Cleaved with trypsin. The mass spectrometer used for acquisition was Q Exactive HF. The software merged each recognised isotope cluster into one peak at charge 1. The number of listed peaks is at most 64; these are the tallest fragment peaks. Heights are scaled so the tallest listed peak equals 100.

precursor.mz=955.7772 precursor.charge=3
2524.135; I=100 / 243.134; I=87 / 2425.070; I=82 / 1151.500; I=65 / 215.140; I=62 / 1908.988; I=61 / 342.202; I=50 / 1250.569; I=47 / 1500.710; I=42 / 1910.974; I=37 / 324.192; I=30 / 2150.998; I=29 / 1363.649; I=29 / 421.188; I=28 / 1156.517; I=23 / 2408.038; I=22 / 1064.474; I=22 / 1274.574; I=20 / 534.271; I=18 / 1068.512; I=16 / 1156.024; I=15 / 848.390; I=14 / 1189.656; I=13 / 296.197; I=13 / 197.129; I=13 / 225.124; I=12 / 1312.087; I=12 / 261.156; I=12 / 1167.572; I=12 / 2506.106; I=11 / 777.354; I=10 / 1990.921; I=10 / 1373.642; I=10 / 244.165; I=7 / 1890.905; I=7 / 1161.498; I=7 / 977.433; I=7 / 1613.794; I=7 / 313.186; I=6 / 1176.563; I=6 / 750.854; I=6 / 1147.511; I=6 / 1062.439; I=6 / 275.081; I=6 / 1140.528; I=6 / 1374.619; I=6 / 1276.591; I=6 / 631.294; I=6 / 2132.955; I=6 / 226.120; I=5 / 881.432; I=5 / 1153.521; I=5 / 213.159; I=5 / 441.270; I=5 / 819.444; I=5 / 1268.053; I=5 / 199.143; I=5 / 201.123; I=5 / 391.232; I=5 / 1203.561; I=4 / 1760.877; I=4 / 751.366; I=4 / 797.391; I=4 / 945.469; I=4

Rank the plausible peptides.
ELVVNC(+57.02)C(+57.02)TEFIHLVSSEANEIC(+57.02)NK (0.99)

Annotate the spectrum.
199.143 = internal VV, 213.159 = internal LV, 215.140 = a2, 225.124 = b2-H2O, 243.134 = b2, 261.156 = y2, 275.081 = internal NC(+57.02), 313.186 = internal VVN, 324.192 = b3-H2O, 342.202 = b3, 421.188 = y3, 441.270 = b4, 534.271 = y4, 750.854 = y13²⁺, 777.354 = y6, 848.390 = y7, 945.469 = y16²⁺, 977.433 = y8, 1064.474 = y9, 1147.511 = y19-NH3²⁺, 1151.500 = y10, 1156.024 = y19²⁺, 1156.517 = y19²⁺ isotope, 1250.569 = y11, 1312.087 = y22²⁺, 1363.649 = y12, 1500.710 = y13, 1613.794 = y14, 1760.877 = y15, 1990.921 = y17, 2132.955 = y18-H2O, 2150.998 = y18, 2408.038 = y20-NH3, 2425.070 = y20, 2506.106 = y21-H2O, 2524.135 = y21

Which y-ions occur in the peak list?
y2, y3, y4, y6, y7, y8, y9, y10, y11, y12, y13, y14, y15, y16, y17, y18, y19, y20, y21 and y22.

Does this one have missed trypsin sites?
No site was missed.

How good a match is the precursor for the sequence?
By calculation the m/z is 955.7787, which means an error of -1.6 ppm.

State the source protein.
Protein Dr1 (dr1, Q08BR1), residues 37 to 60.